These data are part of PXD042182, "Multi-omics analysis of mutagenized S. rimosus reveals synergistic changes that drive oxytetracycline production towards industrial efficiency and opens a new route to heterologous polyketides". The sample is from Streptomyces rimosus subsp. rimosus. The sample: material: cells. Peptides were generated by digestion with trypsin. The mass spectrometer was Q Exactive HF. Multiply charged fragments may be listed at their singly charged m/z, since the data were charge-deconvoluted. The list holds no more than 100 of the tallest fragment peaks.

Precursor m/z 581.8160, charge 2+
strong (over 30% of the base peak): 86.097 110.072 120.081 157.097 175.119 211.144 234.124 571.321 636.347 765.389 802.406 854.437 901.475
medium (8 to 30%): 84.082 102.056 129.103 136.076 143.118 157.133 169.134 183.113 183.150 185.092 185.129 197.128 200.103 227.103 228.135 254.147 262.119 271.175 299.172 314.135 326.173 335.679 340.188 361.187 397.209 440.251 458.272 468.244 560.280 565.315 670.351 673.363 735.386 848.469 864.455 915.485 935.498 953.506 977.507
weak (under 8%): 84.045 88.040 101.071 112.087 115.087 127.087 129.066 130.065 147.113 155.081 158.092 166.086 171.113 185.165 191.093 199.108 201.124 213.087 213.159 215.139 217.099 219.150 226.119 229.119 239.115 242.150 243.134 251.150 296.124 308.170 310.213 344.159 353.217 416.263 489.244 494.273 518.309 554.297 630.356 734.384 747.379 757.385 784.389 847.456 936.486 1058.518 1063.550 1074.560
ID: VGAAVEAAFTAR
Confidence in the match: high, 99%
Modified residues: none | Calculated mass: 1161.6142 Da | Mass error: +2.8 ppm | Matched intensity: 27% | Bonds covered: 9 of 11 | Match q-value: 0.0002 | Protein: Glutamyl-tRNA(Gln) amidotransferase subunit A (gatA1, A0ABY3YZT0) | Protein positions: 474-485 | Species: Streptomyces rimosus | Stretches of unproven order: F9-A11
Fragment annotation: 84.05 (immonium E-H2O), 102.06 (immonium E), 112.09 (immonium R-NH3), 120.08 (immonium F), 129.10 (a2), 157.10 (b2), 158.09 (y1-NH3), 175.12 (y1), 200.10 (internal GAA), 228.14 (b3), 242.15 (internal AAV), 271.18 (a4), 299.17 (b4), 494.27 (y4), 565.32 (y5), 636.35 (y6), 747.38 (y7-H2O), 765.39 (y7), 864.46 (y8), 935.50 (y9), 1063.55 (y11)